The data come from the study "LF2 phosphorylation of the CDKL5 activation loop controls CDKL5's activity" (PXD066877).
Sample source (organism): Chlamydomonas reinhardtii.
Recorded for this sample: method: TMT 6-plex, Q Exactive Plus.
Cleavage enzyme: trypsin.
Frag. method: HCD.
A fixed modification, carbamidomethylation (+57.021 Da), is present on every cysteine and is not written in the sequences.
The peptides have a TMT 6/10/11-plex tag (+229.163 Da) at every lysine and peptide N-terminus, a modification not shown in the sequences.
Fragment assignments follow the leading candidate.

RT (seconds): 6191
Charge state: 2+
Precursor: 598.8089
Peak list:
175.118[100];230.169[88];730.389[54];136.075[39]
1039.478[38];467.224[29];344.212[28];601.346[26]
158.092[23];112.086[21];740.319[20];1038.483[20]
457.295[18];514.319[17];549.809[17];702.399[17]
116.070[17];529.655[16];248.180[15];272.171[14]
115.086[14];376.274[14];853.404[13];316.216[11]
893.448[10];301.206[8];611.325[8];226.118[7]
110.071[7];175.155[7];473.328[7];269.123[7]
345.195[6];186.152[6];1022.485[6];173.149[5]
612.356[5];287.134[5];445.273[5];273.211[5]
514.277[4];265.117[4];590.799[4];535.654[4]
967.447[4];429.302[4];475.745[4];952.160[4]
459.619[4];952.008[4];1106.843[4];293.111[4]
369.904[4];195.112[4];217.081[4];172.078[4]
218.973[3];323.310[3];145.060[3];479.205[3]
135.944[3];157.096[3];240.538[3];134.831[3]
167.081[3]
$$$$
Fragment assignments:
  112.086 immonium R-NH3
  136.075 immonium Y
  145.060 GS internal
  158.092 y1-NH3
  175.118 y1
  217.081 SE internal
  230.169 intact tag
  265.117 EY-CO internal
  287.134 y2-NH3
  293.111 EY internal
  316.216 a1
  344.212 b1
  429.302 a2
  457.295 b2
  467.224 y3
  514.319 b3
  601.346 b4
  702.399 a5
  730.389 b5
  740.319 y6
  853.404 y7
  893.448 b6
  1022.485 b7
Sequence: NLGSEYER
Match probability: 0.99
Runners-up: none
Modified residues: only the fixed ones | Formula: C48[13C]4H82N13[15N]O18 | Precursor mass error: -0.3 ppm | Bond coverage: 7 of 7 | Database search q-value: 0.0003 | From protein: Flagellar associated protein (CHLRE_05g245701v5, A0A2K3DS96) | Location: 693-700 | Neutral mass: 1195.603 Da | Order not shown by the fragments: none